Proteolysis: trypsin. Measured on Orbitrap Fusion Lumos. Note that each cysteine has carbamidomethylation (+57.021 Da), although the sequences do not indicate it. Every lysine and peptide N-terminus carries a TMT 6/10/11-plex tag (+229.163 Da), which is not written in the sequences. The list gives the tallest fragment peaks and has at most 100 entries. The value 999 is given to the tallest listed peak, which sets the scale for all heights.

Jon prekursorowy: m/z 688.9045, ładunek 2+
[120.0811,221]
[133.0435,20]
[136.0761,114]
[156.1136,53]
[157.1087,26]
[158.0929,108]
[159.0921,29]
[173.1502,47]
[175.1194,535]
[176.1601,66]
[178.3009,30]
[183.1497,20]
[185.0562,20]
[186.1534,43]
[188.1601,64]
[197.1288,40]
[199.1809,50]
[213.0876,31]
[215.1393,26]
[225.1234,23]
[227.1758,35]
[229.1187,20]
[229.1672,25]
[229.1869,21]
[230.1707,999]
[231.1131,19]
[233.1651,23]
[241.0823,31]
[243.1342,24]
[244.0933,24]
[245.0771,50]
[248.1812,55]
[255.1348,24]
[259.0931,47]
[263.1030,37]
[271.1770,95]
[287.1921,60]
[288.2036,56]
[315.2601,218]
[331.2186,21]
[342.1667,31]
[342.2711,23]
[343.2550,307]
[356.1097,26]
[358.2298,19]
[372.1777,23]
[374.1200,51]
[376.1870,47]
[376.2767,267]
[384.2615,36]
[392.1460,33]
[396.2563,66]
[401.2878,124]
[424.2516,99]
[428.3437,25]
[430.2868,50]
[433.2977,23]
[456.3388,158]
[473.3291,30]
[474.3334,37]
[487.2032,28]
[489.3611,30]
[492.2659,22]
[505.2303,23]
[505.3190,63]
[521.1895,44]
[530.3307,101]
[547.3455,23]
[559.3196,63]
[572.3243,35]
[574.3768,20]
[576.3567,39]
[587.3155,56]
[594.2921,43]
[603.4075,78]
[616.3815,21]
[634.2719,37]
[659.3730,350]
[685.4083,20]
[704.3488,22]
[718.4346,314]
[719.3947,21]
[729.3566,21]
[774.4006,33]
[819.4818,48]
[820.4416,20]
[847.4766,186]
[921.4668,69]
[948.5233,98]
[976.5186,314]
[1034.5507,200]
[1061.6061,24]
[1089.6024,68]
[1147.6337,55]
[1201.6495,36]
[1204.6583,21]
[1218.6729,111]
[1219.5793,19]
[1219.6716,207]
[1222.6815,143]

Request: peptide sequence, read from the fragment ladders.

Converting the precursor at m/z 688.9045 (2+) to neutral mass gives 1375.794 Da.

Starting from water plus a proton (19.018), the y series reads from the C-terminus:
y1 175.1194: +156.1016 = R
y2 288.2036: +113.0842 = L/I
y3 401.2878: +113.0842 = L/I
y4 530.3307: +129.0429 = E
y5 659.3730: +129.0423 = E
y6 774.4006: +115.0276 = D
y7 921.4668: +147.0662 = F
y8 1034.5507: +113.0839 = L/I
From the last y ion up to MH+: 342.25 = L/I with the terminal +229.16

b ions: N-terminus first, starting mass one proton (1.007):
b1 343.2550: +342.2477 = L/I with the terminal +229.16
b2 456.3388: +113.0838 = L/I
b3 603.4075: +147.0687 = F
b4 718.4346: +115.0271 = D
b5 847.4766: +129.0420 = E
b6 976.5186: +129.0420 = E
b7 1089.6024: +113.0838 = L/I
Beyond the last b ion, up to the whole peptide (MH+, less water): 269.19 = a gap, perhaps L/I + R

Matched to ILFDEELLR, 1375.791 Da calc. The masses do not tell L from I, so that choice is not read from the ladders.

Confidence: 99%
Fragment assignments: 175.12 y1 +R | 288.20 y2 +L | 401.29 y3 +L | 530.33 y4 +E | 659.37 y5 +E | 774.40 y6 +D | 921.47 y7 +F | 1034.55 y8 +L | 343.26 b1 +I | 456.34 b2 +L | 603.41 b3 +F | 718.43 b4 +D | 847.48 b5 +E | 976.52 b6 +E | 1089.60 b7 +L | 157.11 y1-H2O | 158.09 y1-NH3 | 271.18 y2-NH3 | 384.26 y3-NH3 | 315.26 a1 | 428.34 a2 | 819.48 a5 | 948.52 a6 | 1061.61 a7 | 199.18 internal LL-CO | 215.14 internal EL-CO | 225.12 internal EL-H2O | 227.18 internal LL | 241.08 internal EE-H2O | 243.13 internal EL | 245.08 internal DE | 259.09 internal EE | 263.10 internal FD | 356.11 internal DEE-H2O | 372.18 internal EEL | 374.12 internal DEE | 376.19 internal LFD | 392.15 internal FDE | 487.20 internal DEEL | 505.23 internal LFDE | 521.19 internal FDEE | 120.08 immonium F | 230.17 whole tag